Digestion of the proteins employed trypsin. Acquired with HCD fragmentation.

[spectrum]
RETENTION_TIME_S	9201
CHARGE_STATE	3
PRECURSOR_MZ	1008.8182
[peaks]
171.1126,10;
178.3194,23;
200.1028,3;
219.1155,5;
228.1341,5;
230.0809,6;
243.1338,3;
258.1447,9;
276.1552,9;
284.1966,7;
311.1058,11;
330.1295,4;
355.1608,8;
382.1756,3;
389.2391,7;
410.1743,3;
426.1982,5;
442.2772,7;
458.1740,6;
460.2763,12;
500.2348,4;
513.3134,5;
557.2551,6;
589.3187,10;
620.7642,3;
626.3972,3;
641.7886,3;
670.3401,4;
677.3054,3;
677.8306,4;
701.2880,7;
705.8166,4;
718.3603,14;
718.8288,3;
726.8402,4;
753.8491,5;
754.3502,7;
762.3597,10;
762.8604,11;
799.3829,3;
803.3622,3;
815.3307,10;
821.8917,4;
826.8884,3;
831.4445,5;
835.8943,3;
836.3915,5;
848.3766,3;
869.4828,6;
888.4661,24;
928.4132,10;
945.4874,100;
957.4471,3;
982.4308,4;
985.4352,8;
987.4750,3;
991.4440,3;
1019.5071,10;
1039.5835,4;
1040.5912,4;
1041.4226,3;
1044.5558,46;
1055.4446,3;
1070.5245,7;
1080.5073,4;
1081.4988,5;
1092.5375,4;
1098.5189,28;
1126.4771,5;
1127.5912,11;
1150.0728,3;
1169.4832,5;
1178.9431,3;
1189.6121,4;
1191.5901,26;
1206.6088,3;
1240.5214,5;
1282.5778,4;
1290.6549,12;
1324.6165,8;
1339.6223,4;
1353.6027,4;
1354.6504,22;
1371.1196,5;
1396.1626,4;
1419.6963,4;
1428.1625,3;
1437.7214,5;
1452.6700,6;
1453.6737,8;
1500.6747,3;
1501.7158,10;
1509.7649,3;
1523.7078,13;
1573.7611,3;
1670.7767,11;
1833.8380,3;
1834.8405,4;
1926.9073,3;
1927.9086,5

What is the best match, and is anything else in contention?
  GILNGDYDHLPEQAFYM(+15.99)VGGIEEAIEK, probability 0.99

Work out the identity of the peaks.
y9	945.49
y10	1044.56
b10	1098.52
y11	1191.59
y8	888.47
y12	1354.65
y6	718.36
b14	1523.71
y4	460.28
y12-CH4SO	1290.65
b14++ iso1	762.86
y11-CH4SO	1127.59
b15	1670.78
int(YM(+15.99))	311.11
y5	589.32
b14++	762.36
b2	171.11
y13	1501.72
y2-H2O	258.14
y2	276.16
b12	1324.62
b9	985.44
b13 iso1	1453.67
int(PEQ)	355.16
a10	1070.52
y3	389.24
b3	284.20
b14-NH3++ iso1	754.35
b13	1452.67
int(FYM(+15.99))	458.17
int(LN)	228.13
b14-NH3++	753.85
y17 iso1	1927.91
int(PEQA)	426.20
b10-NH3	1081.50
y7	831.44
y13-CH4SO	1437.72
y24++	1371.12
b15++ iso1	836.39
b13++	726.84
int(EEA)	330.13
b16 iso1	1834.84
b10-H2O	1080.51
y12++	677.83
b17-NH3++	982.43
b15++	835.89
int(YM(+15.99)V)	410.17
int(IE)	243.13
prec-CH4SO+++	987.48
b16	1833.84
y17	1926.91
int(QA)	200.10
b15-H2O++	826.89
a9	957.45
b8	848.38
int(AFY)	382.18

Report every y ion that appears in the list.
y2, y3, y4, y5, y6, y7, y8, y9, y10, y11, y12, y13, y17 and y24.

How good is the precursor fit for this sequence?
The m/z should be 1008.8147 in theory, so the error is +3.5 ppm.

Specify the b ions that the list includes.
b2, b3, b8, b9, b10, b12, b13, b14, b15 and b16.

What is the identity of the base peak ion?
It is y9 at m/z 945.4874: the last 9 residues (GGIEEAIEK), charge 1+.